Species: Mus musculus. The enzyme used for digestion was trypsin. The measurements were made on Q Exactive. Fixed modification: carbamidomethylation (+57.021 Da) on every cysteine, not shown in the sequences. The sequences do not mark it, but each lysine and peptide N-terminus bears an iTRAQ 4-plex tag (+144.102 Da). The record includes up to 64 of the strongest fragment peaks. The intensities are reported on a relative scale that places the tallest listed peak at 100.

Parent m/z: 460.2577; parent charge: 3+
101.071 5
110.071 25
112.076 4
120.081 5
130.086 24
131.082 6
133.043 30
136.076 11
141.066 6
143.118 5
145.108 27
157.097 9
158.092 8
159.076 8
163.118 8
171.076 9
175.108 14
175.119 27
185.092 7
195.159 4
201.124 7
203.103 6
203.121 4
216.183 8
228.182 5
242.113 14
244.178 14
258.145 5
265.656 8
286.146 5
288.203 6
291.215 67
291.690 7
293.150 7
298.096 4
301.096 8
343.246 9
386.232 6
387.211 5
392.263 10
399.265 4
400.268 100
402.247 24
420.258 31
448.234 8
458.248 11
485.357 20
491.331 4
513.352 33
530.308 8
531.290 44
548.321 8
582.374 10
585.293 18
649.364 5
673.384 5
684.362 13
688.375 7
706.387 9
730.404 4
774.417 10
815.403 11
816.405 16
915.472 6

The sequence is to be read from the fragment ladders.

The precursor's neutral mass is 1377.751 Da, given m/z 460.2577 and charge 3+.

y series, reading in from the C-terminus, initial value water plus a proton (19.018):
y1 291.215: +272.197 = K(+144.10)
y2 420.258: +129.043 = E
y3 548.321: +128.063 = Q
y4 649.364: +101.043 = T
y5 706.387: +57.023 = G
Remainder from the last y ion to MH+: 672.37 = a stretch that the mass alone does not identify

We read the b series from the N-terminus, starting from a proton (1.007):
b1 244.178: +243.171 = V with the terminal +144.10
b2 343.246: +99.068 = V
b3 400.268: +57.022 = G
b4 513.352: +113.084 = L/I
b5 673.384: +160.032 = C(+57.02)
b6 730.404: +57.020 = G

Spectrum assigned to VVGICGTQEK (calc. 1377.753 Da). Caveat: nothing in these steps tells L from I.

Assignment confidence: 99%
Assigned peaks:
291.22: y1
420.26: y2
548.32: y3
649.36: y4
706.39: y5
244.18: b1
343.25: b2
400.27: b3
513.35: b4
673.38: b5
730.40: b6
402.25: y2-H2O
530.31: y3-H2O
531.29: y3-NH3
265.66: y3-H2O++
688.38: y5-H2O
216.18: a1
485.36: a4
131.08: int(GT-CO)
141.07: int(GT-H2O)
157.10: int(VG)
159.08: int(GT)
101.07: Imm-Q
133.04: Imm-C(cam)
145.11: whole tag